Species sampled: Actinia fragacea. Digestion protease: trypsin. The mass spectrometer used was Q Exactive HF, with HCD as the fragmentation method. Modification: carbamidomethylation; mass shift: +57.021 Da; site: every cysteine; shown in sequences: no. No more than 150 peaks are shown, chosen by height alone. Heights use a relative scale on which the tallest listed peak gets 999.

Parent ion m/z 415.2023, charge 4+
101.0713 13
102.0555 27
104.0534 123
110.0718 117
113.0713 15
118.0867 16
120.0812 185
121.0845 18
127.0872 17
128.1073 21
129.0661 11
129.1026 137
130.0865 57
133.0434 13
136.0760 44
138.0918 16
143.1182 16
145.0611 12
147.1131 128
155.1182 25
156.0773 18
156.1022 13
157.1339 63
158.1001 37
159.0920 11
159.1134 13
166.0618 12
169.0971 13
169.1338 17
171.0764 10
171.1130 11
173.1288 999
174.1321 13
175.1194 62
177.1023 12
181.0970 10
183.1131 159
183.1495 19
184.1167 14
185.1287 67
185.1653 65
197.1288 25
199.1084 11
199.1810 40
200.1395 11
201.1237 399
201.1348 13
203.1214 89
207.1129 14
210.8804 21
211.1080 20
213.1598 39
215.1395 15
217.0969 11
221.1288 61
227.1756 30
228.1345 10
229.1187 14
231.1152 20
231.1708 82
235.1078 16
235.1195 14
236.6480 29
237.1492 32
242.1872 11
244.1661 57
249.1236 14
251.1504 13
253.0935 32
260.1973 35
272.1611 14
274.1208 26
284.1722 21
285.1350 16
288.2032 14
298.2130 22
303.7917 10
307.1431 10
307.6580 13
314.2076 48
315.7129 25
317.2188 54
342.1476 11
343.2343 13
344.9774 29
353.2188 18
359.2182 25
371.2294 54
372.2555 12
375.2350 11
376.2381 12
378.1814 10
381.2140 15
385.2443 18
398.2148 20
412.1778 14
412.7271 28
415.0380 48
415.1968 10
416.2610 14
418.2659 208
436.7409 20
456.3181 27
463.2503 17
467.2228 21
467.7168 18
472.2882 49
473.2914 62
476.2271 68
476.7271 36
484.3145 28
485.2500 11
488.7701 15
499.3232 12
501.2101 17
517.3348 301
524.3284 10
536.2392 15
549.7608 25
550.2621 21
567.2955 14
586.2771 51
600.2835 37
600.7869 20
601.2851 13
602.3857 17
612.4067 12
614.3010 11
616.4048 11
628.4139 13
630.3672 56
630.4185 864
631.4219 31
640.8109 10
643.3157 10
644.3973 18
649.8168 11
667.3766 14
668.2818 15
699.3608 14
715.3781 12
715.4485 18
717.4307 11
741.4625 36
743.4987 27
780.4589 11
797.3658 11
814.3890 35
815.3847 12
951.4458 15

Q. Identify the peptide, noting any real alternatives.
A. EVMVTFHDIGMNHK, probability 99%

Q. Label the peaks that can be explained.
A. 201.1237 is a2; 120.0812 is imm F; 129.1026 is y1-H2O; 147.1131 is y1; 104.0534 is imm M; 110.0718 is imm H; 476.2271 is y8 2+; 130.0865 is y1-NH3; 586.2771 is y5; 600.2835 is y10 2+; 476.7271 is y8 2+ 13C; 814.3890 is y7; 102.0555 is a1; 549.7608 is y9 2+; 467.2228 is y8-H2O 2+; 284.1722 is y2; 550.2621 is y9 2+ 13C; 600.7869 is y10 2+ 13C; 398.2148 is y3; 211.1080 is b2-H2O; 467.7168 is y8-NH3 2+; 121.0845 is imm F 13C; 501.2101 is TFHD internal; 951.4458 is y8; 229.1187 is b2; 699.3608 is y6; 601.2851 is y10 2+ 13C2; 797.3658 is y7-NH3; 342.1476 is b3-H2O; 485.2500 is VTFH internal; 649.8168 is y11 2+; 640.8109 is y11-H2O 2+

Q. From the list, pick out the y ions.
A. y1, y2, y3, y5, y6, y7, y8, y9, y10 and y11.

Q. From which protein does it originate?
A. Uncharacterized protein ZK1073.1-like (LOC116302426, A0A6P8IKT5, Actinia tenebrosa), residues 38 to 51.